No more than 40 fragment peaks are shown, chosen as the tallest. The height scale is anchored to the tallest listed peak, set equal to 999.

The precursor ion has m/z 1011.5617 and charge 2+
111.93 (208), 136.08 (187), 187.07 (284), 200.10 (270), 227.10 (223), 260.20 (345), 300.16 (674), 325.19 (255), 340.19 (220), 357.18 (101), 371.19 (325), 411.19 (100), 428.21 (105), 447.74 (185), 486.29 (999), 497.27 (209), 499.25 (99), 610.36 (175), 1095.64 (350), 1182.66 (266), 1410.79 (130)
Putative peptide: DAIAQLDLSPVQTALPELK (very strong)
Modified residues: none; Molecular formula: C90H152N22O30; Calculated mass: 2021.1045 Da; Precursor mass error: +2.2 ppm; Bond coverage: 9 of 18; Taxon: Synechococcus elongatus; Neutral mass: 2021.109 Da; Residues whose order the peaks leave open: D1-A2, D7-L8, P10-L15, P16-E17, L18-K19
Peak annotations: 260.20 (y(2)), 486.29 (y(4)), 1095.64 (y(10)), 1182.66 (y(11)), 1410.79 (y(13)), 187.07 (b(2)), 300.16 (b(3)), 371.19 (b(4)), 499.25 (b(5)), 200.10 (internal AQ), 227.10 (internal PE), 325.19 (internal PVQ), 340.19 (internal LPE), 357.18 (internal QLD), 428.21 (internal AQLD), 497.27 (internal PVQTA), 610.36 (internal PVQTAL)

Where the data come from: Sample from Synechococcus elongatus PCC 7942 = FACHB-805. Enzymatic digestion was performed using trypsin. What were the spectra measured on? Q Exactive.